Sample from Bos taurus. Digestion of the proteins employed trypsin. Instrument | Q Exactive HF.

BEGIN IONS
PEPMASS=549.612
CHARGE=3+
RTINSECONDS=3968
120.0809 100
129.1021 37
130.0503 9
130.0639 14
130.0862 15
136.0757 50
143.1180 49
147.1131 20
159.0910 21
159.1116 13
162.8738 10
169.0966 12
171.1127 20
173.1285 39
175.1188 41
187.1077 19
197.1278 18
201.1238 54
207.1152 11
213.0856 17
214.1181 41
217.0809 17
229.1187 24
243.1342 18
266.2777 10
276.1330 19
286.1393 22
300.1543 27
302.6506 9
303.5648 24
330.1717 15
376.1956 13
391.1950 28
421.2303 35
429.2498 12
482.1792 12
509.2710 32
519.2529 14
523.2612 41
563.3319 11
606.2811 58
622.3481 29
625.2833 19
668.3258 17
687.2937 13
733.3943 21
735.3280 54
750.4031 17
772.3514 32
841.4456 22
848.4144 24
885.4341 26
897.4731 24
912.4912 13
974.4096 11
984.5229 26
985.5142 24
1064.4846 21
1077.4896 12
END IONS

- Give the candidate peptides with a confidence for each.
  AVDLALSELESQTDR
Certainty: firm, 99%
Alternative assignments: n/a

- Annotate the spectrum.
  606.2811: y5 | 735.3280: y6 | 143.1180: a2 | 175.1188: y1 | 391.1950: y3 | 300.1543: int. DLA | 848.4144: y7 | 286.1393: b3 | 1064.4846: y9 | 171.1127: b2 | 519.2529: y4 | 912.4912: b9

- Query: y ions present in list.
  y1, y3, y4, y5, y6, y7 and y9.

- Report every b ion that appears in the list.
  b2, b3 and b9.

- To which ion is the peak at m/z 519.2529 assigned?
  m/z 519.2529 is due to y4, that is, the last 4 residues (QTDR), charge 1+.

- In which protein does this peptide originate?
  Laminin subunit alpha-5 (LAMA5, A0A3Q1MA79), residues 2275 to 2289.